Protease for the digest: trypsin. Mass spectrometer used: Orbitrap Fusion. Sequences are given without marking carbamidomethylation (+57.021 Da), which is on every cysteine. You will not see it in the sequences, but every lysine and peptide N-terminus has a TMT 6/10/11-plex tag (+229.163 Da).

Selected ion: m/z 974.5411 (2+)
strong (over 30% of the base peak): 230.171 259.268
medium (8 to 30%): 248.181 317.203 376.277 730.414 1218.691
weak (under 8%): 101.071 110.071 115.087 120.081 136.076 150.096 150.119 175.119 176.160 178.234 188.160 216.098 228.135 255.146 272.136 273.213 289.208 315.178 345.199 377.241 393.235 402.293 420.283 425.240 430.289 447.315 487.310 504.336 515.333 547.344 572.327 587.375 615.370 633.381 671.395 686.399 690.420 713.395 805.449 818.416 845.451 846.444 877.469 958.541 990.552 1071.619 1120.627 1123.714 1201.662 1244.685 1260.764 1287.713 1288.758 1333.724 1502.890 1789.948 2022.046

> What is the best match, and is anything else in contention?
SLGQN[Deamidated]FLIDTNILNR (prob. 99%)

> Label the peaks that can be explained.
{"immonium Q": 101.071, "immonium F": 120.081, "y1": 175.119, "cleaved tag": 230.171, "y2-NH3": 272.136, "a1": 289.208, "b1": 317.203, "a2": 402.293, "b2": 430.289, "b3": 487.310, "y4": 515.333, "a4": 587.375, "b4": 615.370, "y6-NH3": 713.395, "y7": 845.451, "b6": 877.469, "y8": 958.541, "b7": 990.552, "y9": 1071.619, "y10-NH3": 1201.662, "y10": 1218.691, "y11": 1333.724}

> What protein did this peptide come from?
Ribosomal RNA small subunit methyltransferase A (rsmA, P37468), residues 25 to 39.

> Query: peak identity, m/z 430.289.
That's b2 at m/z 430.289, in other words the first 2 residues (SL), charge 1+.